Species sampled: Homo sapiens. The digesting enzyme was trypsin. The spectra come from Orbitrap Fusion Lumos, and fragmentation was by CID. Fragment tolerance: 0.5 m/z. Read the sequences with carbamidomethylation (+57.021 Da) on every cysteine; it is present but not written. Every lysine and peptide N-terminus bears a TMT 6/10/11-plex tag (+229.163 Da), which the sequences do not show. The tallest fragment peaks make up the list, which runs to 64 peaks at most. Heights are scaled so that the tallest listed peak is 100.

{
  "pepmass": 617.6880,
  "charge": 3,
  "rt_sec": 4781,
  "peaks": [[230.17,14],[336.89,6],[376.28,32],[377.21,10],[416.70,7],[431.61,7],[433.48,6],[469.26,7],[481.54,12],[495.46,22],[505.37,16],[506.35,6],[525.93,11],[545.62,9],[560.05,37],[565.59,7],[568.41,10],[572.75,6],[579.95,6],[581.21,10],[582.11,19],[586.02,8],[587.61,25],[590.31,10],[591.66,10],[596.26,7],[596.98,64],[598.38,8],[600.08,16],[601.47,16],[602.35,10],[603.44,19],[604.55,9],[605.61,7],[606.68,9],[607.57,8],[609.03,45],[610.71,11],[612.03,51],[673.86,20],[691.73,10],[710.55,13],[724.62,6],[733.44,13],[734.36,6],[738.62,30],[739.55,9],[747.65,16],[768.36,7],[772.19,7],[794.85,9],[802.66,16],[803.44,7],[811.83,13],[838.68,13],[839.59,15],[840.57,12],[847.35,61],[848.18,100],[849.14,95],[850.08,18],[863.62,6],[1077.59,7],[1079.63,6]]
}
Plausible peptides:
1) KLCEEDLEK 0.95
Modified residues: only the fixed ones | Molecular formula: C72[13C]12H142N15[15N]3O25S | Share of listed intensity explained: 26% | Protein match: Zinc fingers and homeoboxes protein 2 (ZHX2, Q9Y6X8) | Species: Homo sapiens | Order taken from the database: L2-E4, D6-L7
Marked peaks: 376.28 is y1 | 377.21 is y1 iso1 | 495.46 is b4²⁺ | 505.37 is y2 | 506.35 is y2 iso1 | 560.05 is b5²⁺ | 587.61 is b1 | 601.47 is y3-NH3 | 612.03 is prec-H2O³⁺ | 673.86 is b7²⁺ | 733.44 is y4 | 734.36 is y4 iso1 | 738.62 is b8²⁺